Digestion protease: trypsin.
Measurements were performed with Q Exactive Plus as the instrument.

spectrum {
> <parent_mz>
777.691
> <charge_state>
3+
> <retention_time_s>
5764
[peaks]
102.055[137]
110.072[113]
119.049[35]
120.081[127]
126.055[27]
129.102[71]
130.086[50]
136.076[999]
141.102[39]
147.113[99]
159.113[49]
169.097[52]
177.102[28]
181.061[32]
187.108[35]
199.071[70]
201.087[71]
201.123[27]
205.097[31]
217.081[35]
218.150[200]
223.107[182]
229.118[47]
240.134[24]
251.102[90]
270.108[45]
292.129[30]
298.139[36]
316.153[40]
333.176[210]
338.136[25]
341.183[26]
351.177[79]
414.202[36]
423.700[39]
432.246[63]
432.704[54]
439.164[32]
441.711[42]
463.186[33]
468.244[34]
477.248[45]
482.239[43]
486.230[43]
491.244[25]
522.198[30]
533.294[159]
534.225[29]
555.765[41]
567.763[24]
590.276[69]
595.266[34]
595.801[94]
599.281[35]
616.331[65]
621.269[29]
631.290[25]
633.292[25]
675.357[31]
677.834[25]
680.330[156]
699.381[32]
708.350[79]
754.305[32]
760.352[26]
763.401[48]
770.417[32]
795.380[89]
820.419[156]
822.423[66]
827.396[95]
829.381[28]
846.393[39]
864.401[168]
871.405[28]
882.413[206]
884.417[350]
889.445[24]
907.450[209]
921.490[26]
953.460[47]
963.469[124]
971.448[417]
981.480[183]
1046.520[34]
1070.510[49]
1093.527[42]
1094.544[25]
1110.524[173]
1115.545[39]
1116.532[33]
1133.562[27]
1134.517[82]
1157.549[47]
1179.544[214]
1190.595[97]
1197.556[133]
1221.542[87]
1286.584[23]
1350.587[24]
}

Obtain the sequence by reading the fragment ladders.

The neutral mass of the precursor (m/z 777.691, 3+) is 2330.051 Da.

From a start of water plus a proton (19.018), the y ions read from the C-terminal end:
y1 147.113: +128.095 = K
y2 218.150: +71.037 = A
y3 333.176: +115.026 = D
y4 432.246: +99.070 = V
y5 533.294: +101.048 = T
y6 680.330: +147.036 = M(+15.99)
y7 827.396: +147.066 = F
y8 884.417: +57.021 = G
y9 971.448: +87.031 = S
y10 1134.517: +163.069 = Y
y11 1221.542: +87.025 = S
y12 1350.587: +129.045 = E
From: last y ion; to: whole peptide (MH+); difference: 980.47 = a stretch that the mass alone does not identify

In the b series, reading runs from the N-terminus and begins at a proton (1.007):
b(n) 351.177: +350.170 = a stretch that the mass alone does not identify
b(n) 595.266: +244.089 = tentatively D + E, or M(+15.99) + P, order unknown
b(n) 708.350: +113.084 = L/I
b(n) 795.380: +87.030 = S
b(n) 882.413: +87.033 = S
b(n) 981.480: +99.067 = V
b(n) 1110.524: +129.044 = E
b(n) 1197.556: +87.032 = S

These singly charged ions give only part of the sequence: {350.170}{244.089}LSSVESYSGFM[+15.9949]TVDAK. Mass does not tell L from I, so L stands for either.

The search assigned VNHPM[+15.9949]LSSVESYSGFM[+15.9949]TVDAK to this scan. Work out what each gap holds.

350.170 Da is VNH, whose residues add up to 350.170.
244.089 Da is PM[+15.9949], whose residues add up to 244.088.
Total: 2330.056 Da calculated, 2330.051 Da from the precursor.

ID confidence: 99%
What each peak is: imm. E 102.055; imm. H 110.072; imm. F 120.081; y_1-18 129.102; y_1-17 130.086; imm. Y 136.076; y_1 147.113; internal SV-28 159.113; internal SV-18 169.097; internal GF-28 177.102; internal SV 187.108; internal ES-18 199.071; y_2-17 201.123; internal GF 205.097; internal ES 217.081; y_2 218.150; internal SY-28 223.107; internal VE 229.118; internal SY 251.102; internal SGF 292.129; b_5^2 298.139; y_3-17 316.153; y_3 333.176; internal SYS 338.136; b_3 351.177; y_7^2 414.202; y_4 432.246; b_8-18^2 432.704; internal SGFM[+15.9949] 439.164; b_8^2 441.711; internal M[+15.9949]TVD 463.186; b_9-18^2 482.239; y_9^2 486.230; b_9^2 491.244; y_5 533.294; b_10^2 555.765; y_10^2 567.763; b_11-18^2 590.276; b_5 595.266; b_11^2 599.281; y_6-64 616.331; y_6 680.330; b_6 708.350; y_7-64 763.401; b_7 795.380; y_8-64 820.419; y_7 827.396; b_8-18 864.401; b_8 882.413; y_8 884.417; y_9-64 907.450; b_9-18 963.469; y_9 971.448; b_9 981.480; b_10-64 1046.520; y_10-64 1070.510; b_10 1110.524; b_11-64 1133.562; y_10 1134.517; y_11-64 1157.549; b_11-18 1179.544; b_11 1197.556; y_11 1221.542; y_12-64 1286.584; y_12 1350.587